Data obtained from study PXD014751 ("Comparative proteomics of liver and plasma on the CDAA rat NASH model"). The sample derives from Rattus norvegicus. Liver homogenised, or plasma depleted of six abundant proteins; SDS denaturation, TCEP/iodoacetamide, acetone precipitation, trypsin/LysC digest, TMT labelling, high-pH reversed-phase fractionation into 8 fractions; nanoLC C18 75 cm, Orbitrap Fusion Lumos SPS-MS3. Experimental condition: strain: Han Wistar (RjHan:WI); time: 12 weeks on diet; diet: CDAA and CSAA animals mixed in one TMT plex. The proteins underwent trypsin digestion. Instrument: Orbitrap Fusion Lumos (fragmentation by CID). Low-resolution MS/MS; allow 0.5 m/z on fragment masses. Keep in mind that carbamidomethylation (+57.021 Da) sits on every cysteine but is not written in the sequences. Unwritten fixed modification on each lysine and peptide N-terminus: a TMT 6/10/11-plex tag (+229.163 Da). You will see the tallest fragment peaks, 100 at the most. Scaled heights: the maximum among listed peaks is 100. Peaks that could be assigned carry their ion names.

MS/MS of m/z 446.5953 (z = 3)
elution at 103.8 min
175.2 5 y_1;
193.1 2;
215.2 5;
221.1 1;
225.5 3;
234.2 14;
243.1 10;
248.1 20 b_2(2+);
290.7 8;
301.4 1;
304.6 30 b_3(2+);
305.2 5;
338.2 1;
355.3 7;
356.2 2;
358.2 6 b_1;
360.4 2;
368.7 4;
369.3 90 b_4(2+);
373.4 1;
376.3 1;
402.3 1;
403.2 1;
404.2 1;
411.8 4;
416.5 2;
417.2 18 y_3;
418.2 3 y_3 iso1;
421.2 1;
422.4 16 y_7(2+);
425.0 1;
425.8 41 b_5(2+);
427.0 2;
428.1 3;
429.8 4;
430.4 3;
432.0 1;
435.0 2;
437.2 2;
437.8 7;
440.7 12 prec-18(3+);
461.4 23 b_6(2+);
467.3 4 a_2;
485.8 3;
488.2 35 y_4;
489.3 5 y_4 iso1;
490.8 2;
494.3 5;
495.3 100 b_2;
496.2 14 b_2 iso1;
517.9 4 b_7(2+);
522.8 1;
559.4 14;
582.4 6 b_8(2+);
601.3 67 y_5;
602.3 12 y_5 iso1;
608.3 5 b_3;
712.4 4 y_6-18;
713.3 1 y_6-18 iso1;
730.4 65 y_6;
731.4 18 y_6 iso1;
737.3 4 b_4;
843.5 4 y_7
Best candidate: QHIELALER
Chance of being right: 0.99
Other possibilities: none
Theoretical neutral mass: 1336.7666 Da
Source protein: MICOS complex subunit Mic60 (Immt, Q3KR86)
Protein's organism: Rattus norvegicus
Residues whose order the peaks leave open: none